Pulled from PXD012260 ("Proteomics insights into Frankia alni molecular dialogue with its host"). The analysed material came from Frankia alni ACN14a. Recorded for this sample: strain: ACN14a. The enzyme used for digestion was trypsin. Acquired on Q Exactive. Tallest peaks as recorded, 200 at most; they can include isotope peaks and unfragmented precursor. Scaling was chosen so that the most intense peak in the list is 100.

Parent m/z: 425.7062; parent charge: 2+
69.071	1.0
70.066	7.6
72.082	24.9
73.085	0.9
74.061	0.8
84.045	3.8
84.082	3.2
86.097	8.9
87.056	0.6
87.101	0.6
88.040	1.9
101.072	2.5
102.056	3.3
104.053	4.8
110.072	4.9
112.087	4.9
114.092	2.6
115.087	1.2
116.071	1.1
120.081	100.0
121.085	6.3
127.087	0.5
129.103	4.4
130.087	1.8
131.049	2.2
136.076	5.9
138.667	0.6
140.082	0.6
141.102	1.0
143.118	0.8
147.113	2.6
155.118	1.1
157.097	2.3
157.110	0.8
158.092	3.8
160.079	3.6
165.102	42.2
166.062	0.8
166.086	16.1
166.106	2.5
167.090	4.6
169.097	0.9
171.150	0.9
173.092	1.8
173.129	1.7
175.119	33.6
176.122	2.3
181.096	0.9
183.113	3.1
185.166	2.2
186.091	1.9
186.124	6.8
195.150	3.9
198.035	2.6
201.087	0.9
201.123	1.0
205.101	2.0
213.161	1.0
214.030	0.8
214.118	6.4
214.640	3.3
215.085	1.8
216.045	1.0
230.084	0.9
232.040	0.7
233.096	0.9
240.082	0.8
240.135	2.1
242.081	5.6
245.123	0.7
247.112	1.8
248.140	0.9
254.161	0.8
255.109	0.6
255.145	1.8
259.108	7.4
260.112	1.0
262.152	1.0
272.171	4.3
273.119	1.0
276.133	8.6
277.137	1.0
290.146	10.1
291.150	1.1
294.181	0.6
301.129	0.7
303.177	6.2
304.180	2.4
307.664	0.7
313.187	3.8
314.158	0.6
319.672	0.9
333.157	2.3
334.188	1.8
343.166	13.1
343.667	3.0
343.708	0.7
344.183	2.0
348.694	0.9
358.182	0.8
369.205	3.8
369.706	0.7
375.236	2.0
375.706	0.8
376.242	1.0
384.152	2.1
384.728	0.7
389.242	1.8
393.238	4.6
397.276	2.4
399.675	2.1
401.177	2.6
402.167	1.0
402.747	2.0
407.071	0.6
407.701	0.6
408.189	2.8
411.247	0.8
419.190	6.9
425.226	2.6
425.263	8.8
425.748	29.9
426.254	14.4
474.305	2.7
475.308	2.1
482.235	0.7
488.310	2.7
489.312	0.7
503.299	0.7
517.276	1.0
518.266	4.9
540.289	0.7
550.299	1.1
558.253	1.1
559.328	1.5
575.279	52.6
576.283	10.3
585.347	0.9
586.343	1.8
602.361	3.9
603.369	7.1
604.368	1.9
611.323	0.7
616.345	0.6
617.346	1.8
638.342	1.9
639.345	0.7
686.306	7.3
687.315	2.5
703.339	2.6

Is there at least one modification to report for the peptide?
No, none to report.

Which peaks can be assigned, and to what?
175.119 -> y1; 290.146 -> y2; 419.190 -> y3; 575.279 -> y5; 703.339 -> y6; 276.133 -> b2; 333.157 -> b3; 157.110 -> y1-18; 158.092 -> y1-17; 273.119 -> y2-17; 401.177 -> y3-18; 402.167 -> y3-17; 558.253 -> y5-17; 686.306 -> y6-17; 343.166 -> y6-18^2; 259.108 -> b2-17; 248.140 -> a2; 129.103 -> int. GV-28; 157.097 -> int. GV; 72.082 -> V immonium; 84.045 -> E-18 immonium; 88.040 -> D immonium; 101.072 -> Q immonium; 102.056 -> E immonium; 112.087 -> R-17 immonium; 120.081 -> F immonium; 73.085 -> V immonium isotope; 121.085 -> F immonium isotope; 176.122 -> y1 isotope; 260.112 -> b2-17 isotope; 277.137 -> b2 isotope; 291.150 -> y2 isotope; 343.667 -> y6-18^2 isotope; 576.283 -> y5 isotope; 687.315 -> y6-17 isotope

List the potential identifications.
* FQGVEDR (prob. 99%)

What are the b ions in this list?
b2 and b3.

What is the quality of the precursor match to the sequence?
Theoretical m/z = 425.7063, thus error = -0.3 ppm.

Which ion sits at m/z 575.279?
Ion: y5. m/z: 575.279. Corresponds to the last 5 residues (GVEDR), charge 1+.